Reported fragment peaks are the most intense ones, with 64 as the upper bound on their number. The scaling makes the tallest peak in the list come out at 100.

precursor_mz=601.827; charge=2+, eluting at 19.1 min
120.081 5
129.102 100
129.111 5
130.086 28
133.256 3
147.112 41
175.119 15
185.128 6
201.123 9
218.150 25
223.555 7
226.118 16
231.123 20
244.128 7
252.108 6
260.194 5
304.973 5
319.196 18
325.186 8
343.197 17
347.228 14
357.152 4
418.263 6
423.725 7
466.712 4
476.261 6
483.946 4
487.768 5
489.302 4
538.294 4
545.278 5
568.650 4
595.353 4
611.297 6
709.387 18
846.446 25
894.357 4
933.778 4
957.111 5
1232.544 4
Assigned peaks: y1 +K = 147.112 | y2 +A = 218.150 | y3 +T = 319.196 | y5 +YL = 595.353 | y6 +N = 709.387 | y7 +H = 846.446 | y7++ = 423.725 | y8++ +K = 487.768 | y9++ +D = 545.278 | y1-H2O = 129.102 | y1-NH3 = 130.086 | b4-H2O = 476.261 | a2 = 201.123
ID: IDKHNYLTAK
Conf.: 0.99
Formula: C54H87N15O16
Matched intensity: 60%
Backbone bonds with an ion: 8 of 9
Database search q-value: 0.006
Taxon: Mus musculus
Observed mass: 1201.639 Da
Order not fixed by the main ion series: Y6-L7

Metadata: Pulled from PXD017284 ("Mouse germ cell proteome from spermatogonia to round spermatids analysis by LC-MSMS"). Material from Mus musculus was analysed. The sample was digested using trypsin. Instrument: Q Exactive HF, HCD.